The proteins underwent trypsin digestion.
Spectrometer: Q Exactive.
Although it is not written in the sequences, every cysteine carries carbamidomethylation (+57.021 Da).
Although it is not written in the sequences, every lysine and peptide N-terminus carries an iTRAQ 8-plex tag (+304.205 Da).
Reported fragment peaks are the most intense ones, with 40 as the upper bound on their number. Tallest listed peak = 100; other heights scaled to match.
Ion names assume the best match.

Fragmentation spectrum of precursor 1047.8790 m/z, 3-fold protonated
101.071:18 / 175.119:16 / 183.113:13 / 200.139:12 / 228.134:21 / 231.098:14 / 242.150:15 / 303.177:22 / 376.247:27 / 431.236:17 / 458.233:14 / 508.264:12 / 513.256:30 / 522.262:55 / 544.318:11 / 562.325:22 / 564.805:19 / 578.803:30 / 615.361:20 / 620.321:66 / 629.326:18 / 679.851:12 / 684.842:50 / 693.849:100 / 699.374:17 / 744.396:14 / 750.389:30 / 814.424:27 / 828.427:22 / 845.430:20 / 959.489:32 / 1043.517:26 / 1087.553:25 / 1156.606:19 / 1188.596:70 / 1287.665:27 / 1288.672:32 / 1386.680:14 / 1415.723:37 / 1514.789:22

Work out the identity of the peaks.
175.119 y1 +R, 303.177 y3 +GA, 431.236 y4 +Q, 544.318 y5 +L, 615.361 y6 +A, 744.396 y7 +E, 959.489 y9 +NT, 1087.553 y10 +Q, 1188.596 y11 +T, 1287.665 y12 +V, 1415.723 y13 +Q, 1514.789 y14 +V, 376.247 b1 +A, 562.325 b2 +W, 699.374 b3 +H, 828.427 b4 +E, 458.233 b5++ +S, 1043.517 b6 +Q, 522.262 b6++, 1156.606 b7 +I, 578.803 b7++, 629.326 b8++ +T, 1386.680 b9 +E, 693.849 b9++, 750.389 b10++ +I, 814.424 b11++ +Q, 513.256 b6-H2O++, 620.321 b8-H2O++, 684.842 b9-H2O++, 200.139 int(QV-CO), 228.134 int(QV), 231.098 int(TE), 242.150 int(QI), 101.071 immonium Q, 1288.672 y12 M+1

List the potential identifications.
AWHESQITEIQVQVTQNTEALQGAR (confidence 0.99)